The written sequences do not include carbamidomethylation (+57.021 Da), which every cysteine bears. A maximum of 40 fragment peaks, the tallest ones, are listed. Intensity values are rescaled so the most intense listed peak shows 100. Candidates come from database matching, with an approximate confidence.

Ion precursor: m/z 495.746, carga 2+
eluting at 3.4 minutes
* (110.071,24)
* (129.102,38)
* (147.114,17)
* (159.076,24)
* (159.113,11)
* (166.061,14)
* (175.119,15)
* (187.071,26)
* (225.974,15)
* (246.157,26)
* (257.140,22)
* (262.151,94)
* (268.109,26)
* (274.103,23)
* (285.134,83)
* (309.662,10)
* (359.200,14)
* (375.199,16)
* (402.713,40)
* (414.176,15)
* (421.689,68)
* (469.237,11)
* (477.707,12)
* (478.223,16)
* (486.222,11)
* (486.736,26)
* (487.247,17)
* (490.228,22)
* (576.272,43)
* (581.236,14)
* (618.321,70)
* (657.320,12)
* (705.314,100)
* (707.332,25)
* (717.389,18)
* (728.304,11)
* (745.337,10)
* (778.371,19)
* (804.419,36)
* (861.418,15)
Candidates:
  GESVKDEAR, firm, 99%
Elemental formula: C39H67N13O17
Monoisotopic mass: 989.4778 Da
Backbone bonds with an ion: 7 of 8
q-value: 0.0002
Precursor neutral mass: 989.477 Da
Order not fixed by the main ion series: G1-E2
Fragment matches: 175.119: y1+ | 246.157: y2+ | 375.199: y3+ | 490.228: y4+ | 618.321: y5+ | 309.662: y5++ | 717.389: y6+ | 359.200: y6++ | 804.419: y7+ | 402.713: y7++ | 187.071: b2+ | 274.103: b3+ | 745.337: b7+ | 728.304: b7-NH3+ | 159.076: a2+ | 486.736: parent-H2O++

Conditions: The material is from Scophthalmus maximus. The sample was digested using trypsin. Instrument: Q Exactive HF; fragmentation: HCD.